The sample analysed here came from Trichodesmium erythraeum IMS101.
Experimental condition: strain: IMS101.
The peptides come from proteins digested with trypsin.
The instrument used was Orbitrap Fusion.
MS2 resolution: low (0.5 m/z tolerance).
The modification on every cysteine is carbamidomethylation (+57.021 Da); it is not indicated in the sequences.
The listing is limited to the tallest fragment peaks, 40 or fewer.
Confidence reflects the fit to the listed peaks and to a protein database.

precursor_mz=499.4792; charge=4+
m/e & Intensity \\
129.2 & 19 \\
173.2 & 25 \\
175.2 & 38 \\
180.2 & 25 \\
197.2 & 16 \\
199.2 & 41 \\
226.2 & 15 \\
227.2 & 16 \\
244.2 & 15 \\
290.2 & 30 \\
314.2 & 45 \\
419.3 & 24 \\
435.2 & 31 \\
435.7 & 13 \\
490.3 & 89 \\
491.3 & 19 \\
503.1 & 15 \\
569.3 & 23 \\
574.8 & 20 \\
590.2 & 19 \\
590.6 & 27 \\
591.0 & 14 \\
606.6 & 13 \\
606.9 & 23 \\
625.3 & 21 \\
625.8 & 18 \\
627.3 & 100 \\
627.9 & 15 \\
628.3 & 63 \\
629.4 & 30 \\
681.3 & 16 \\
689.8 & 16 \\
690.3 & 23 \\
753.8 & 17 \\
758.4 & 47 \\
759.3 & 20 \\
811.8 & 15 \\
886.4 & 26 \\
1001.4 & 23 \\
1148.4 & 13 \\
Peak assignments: 175.2 y1, 290.2 y2, 419.3 y3, 490.3 y4, 627.3 y5, 314.2 y5^2+, 758.4 y6, 886.4 y7, 1001.4 y8, 1148.4 y9, 574.8 y9^2+, 625.3 y10^2+, 689.8 y11^2+, 811.8 y13^2+, 590.6 y14^3+, 227.2 b2, 199.2 a2, 753.8 y12^2+ or b12^2+, 491.3 y4 M+1, 759.3 y6 M+1
Best candidate: ILM[Oxidation]DKETFDQMHAEDR
Assignment confidence: 99%
PTMs: oxidation on M3; Calculated mass: 1993.8874 Da; Precursor error: +0.2 ppm; Explained intensity: 60%; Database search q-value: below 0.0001; Protein: Transaldolase (tal, Q119R0)